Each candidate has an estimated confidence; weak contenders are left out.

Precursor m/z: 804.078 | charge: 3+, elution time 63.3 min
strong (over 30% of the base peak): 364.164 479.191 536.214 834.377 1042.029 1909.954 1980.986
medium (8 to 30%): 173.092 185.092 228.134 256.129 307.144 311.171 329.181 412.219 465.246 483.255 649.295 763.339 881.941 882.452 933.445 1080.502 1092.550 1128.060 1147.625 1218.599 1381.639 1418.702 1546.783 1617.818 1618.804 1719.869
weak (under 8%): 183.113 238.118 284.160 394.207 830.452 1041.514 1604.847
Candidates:
1. GVATTAFSTRPQIFVANIGN(+0.98)GC(+57.02)K, probability 99%
Calculated mass: 2409.2111 Da; Intensity explained: 68%; Bonds covered: 15 of 22; Protein match: Spore coat protein SP96 (SMACR_04148, A0A8S8ZQ70); Protein positions: 174-196; Protein's organism: Sordaria macrospora; Neutral mass: 2409.212 Da; Stretches of unproven order: G1-A3, S8-R10, P11-I13, C22-K23
Explained peaks:
173.092 internal AT
228.134 b3
307.144 y2
311.171 b4-H2O
329.181 b4
364.164 y3
412.219 b5-H2O
479.191 y4
483.255 b6-H2O
536.214 y5
649.295 y6
763.339 y7
834.377 y8
881.941 y16++
933.445 y9
1041.514 y19++
1080.502 y10
1418.702 y13
1909.954 y17
1980.986 y18

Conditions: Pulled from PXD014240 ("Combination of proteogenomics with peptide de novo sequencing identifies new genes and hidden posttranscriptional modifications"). The biological material was derived from Sordaria macrospora. Recorded for this sample: strain: R19027 (wild type); genotype: wild type; genome: PRJNA391581; material: mycelium; time: 7 days; medium: BMM liquid medium; method: trypsin digestion, pH 8. Proteins were cut into peptides with trypsin.